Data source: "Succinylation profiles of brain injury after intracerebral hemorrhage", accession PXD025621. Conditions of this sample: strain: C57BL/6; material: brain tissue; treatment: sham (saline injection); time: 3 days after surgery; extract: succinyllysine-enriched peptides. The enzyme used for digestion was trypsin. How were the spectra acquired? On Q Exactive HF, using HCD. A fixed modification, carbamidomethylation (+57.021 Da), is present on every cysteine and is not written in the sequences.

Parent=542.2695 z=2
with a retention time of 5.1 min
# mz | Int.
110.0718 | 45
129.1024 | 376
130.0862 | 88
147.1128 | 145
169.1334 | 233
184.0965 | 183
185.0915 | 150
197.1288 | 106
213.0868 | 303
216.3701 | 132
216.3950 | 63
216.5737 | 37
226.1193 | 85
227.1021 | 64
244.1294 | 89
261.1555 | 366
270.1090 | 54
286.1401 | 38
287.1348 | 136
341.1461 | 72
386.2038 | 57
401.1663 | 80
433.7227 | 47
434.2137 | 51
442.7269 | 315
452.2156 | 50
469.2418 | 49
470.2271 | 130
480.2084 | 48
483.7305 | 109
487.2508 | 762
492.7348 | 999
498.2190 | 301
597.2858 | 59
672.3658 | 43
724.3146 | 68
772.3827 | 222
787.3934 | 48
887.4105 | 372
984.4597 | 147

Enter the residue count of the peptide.
It contains 9 residues.

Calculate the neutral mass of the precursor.
The calculation (m/z − 1.00728) × 2 returns 1082.524 Da.

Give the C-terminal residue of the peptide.
K, that is, lysine.

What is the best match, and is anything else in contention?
{"VPDGK[+100.0160]PENK": 0.99}

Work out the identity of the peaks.
129.1024 is y1-H2O; 130.0862 is y1-NH3; 147.1128 is y1; 169.1334 is a2; 185.0915 is internal-PD-CO; 197.1288 is b2; 213.0868 is internal-PD; 227.1021 is internal-PE; 244.1294 is y4^2; 261.1555 is y2; 270.1090 is internal-PDG; 286.1401 is internal-GK[+100.0160]; 341.1461 is internal-PEN; 401.1663 is internal-DGK[+100.0160]; 469.2418 is y4-H2O; 470.2271 is y4-NH3; 483.7305 is y8-H2O^2; 487.2508 is y4; 492.7348 is y8^2; 498.2190 is internal-PDGK[+100.0160]; 597.2858 is b5; 724.3146 is internal-PDGK[+100.0160]PE; 772.3827 is y6; 887.4105 is y7; 984.4597 is y8

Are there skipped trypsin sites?
The peptide contains none.

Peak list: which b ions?
b2 and b5.

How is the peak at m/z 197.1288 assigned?
You are looking at b2 at m/z 197.1288, which corresponds to the first 2 residues (VP), charge 1+.

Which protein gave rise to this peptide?
Inorganic pyrophosphatase 2, mitochondrial (Ppa2, Q91VM9), residues 238 to 246.